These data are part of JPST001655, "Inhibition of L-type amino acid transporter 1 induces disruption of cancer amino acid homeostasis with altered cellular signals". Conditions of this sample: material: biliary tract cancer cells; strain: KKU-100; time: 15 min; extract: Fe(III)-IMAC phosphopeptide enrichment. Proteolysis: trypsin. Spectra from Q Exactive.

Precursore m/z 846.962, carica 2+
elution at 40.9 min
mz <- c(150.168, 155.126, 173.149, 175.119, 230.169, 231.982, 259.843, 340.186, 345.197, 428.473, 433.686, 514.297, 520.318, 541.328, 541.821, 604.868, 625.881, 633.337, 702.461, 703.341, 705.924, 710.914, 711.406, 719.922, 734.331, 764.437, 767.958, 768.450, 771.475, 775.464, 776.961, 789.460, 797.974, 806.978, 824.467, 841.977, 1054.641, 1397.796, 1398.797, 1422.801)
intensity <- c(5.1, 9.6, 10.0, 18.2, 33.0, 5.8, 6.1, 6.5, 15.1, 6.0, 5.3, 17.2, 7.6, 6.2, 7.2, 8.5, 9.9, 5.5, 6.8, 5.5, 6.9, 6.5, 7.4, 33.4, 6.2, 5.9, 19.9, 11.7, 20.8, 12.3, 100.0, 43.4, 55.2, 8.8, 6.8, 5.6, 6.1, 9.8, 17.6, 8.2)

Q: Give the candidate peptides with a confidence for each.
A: (tmt)-DK(tmt)S(ph)PGRPLER - 99%

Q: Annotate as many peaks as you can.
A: y1 (175.119), intact tag (230.169), internal PLE (340.186), b1 (345.197), y4 (514.297), b6-H3PO4^2 (541.328), y9-H3PO4^2 (625.881), b2 (702.461), b9-H3PO4^2 (710.914), b3-H3PO4 (771.475), precursor-H3PO4^2 (797.974), y7 (824.467)

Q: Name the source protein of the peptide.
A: Citron Rho-interacting kinase (CIT, O14578), residues 1969 to 1978.